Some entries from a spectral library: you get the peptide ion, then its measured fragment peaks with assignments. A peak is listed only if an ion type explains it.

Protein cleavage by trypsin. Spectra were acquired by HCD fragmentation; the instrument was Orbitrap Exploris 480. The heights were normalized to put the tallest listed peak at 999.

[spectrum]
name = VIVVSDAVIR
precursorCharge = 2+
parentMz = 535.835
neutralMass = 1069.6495
159.077 31 <internal DA-CO>
171.150 100 <internal VV-CO>
175.120 55 <y1>
185.166 659 <a2>
187.073 13 <internal DA>
199.145 58 <internal VV>
213.161 545 <b2>
312.230 135 <b3>
373.174 27 <internal VSDA>
387.275 15 <y3>
420.753 13 <y8-H2O++>
458.311 140 <y4>
573.338 96 <y5>
660.371 536 <y6>
759.440 598 <y7>
840.497 18 <y8-H2O>
858.509 999 <y8>
971.599 48 <y9>
Certainty: firm, 99%

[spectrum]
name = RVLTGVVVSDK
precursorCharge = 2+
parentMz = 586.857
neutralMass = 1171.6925
129.103 438 <y1-H2O>
130.087 252 <y1-NH3>
147.113 524 <y1>
244.130 95 <y2-H2O>
262.141 367 <y2>
331.163 49 <y3-H2O>
349.174 698 <y3>
363.240 83 <b7++>
430.233 35 <y4-H2O>
448.242 272 <y4>
527.333 82 <b5>
547.314 104 <y5>
577.854 229 <precursor-H2O++>
578.348 313 <precursor-NH3++>
598.409 102 <a6>
626.402 572 <b6>
697.476 234 <a7>
708.443 47 <b7-NH3>
725.471 999 <b7>
796.544 385 <a8>
804.444 43 <y8>
824.540 659 <b8>
883.580 100 <a9>
893.562 48 <b9-H2O>
911.572 275 <b9>
917.536 48 <y9>
1009.572 57 <b10-NH3>
1026.599 594 <b10>
Certainty: firm, 99%